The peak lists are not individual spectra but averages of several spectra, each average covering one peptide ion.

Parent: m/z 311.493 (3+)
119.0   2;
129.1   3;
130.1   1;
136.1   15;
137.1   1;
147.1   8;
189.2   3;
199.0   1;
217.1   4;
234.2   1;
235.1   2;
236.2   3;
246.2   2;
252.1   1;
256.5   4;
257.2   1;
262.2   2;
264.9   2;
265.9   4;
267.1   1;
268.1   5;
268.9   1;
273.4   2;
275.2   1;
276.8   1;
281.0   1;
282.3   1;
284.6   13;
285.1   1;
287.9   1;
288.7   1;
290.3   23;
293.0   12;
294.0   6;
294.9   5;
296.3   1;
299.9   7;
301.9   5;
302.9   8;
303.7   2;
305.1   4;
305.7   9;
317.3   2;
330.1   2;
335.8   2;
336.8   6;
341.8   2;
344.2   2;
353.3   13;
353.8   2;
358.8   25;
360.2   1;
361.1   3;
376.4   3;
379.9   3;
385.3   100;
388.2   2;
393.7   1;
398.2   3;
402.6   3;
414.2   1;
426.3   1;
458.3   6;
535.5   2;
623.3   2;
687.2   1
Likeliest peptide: YPHM(ox)AAVK [99%]
Elemental formula: C42H65N11O11S
Calculated monoisotopic mass: 931.4586 Da
Backbone bonds with an ion: 6 of 7
From protein: LSM complex subunit lsm2 (lsm2, O94408)
Location: 51-58
Organism: Schizosaccharomyces pombe
Order not fixed by the main ion series: none
Peak identities: y7++ (385.3) | immonium Y (136.1) | p-H2O+++ (305.7) | y1 (147.1) | y6++ (336.8) | y5++ (268.1) | b3 (398.2) | y1-H2O (129.1) | y4 (388.2) | b6++ (344.2) | y2 (246.2)

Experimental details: Sample: Schizosaccharomyces pombe. Fragmentation | CID. Fragments were measured at unit resolution, so match them within 0.5 m/z.